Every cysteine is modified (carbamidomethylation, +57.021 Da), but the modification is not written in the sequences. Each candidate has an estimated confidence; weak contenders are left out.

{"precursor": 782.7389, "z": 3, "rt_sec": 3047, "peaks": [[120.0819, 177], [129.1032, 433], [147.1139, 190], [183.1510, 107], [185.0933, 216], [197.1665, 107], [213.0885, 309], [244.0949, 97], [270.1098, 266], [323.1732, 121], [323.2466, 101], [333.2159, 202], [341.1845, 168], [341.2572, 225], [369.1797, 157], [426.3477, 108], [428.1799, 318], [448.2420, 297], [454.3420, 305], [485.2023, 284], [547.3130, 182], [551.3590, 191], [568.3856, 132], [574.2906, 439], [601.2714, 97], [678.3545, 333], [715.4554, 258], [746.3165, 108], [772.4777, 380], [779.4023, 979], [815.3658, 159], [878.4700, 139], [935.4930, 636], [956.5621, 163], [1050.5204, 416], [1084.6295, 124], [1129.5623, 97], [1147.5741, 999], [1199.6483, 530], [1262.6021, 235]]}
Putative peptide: KLVINFGPSQDPDGVTMVDSVK
Match probability: 99%
Close rivals: none close
Chemical formula: C103H168N26O34S | Calculated monoisotopic mass: 2345.1937 Da | Precursor error: +0.5 ppm | Bonds covered: 17 of 21 | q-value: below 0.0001 | Protein match: Protein purity of essence (LOC113494523, A0A7E5VK81) | Species: Trichoplusia ni | Observed mass: 2345.195 Da
Ion assignments:
immonium F: 120.0819
y1-H2O: 129.1032
y1: 147.1139
PS internal: 185.0933
DP internal: 213.0885
QD internal: 244.0949
PDG internal: 270.1098
b3-H2O: 323.2466
y3: 333.2159
b3: 341.2572
PDGV internal: 369.1797
a4: 426.3477
PSQD internal: 428.1799
y4: 448.2420
b4: 454.3420
y5: 547.3130
b5-NH3: 551.3590
b5: 568.3856
y11^2: 574.2906
PDGVTM internal: 601.2714
y6: 678.3545
b6: 715.4554
b7: 772.4777
y7: 779.4023
y8: 878.4700
y9: 935.4930
b9: 956.5621
y10: 1050.5204
b10: 1084.6295
y11-H2O: 1129.5623
y11: 1147.5741
b11: 1199.6483
y12: 1262.6021

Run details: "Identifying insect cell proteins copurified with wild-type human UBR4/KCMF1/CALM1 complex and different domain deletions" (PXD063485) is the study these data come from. Sample source (organism): Trichoplusia ni. Digestion protease: trypsin. How were the spectra acquired? On Orbitrap Exploris 480, using HCD.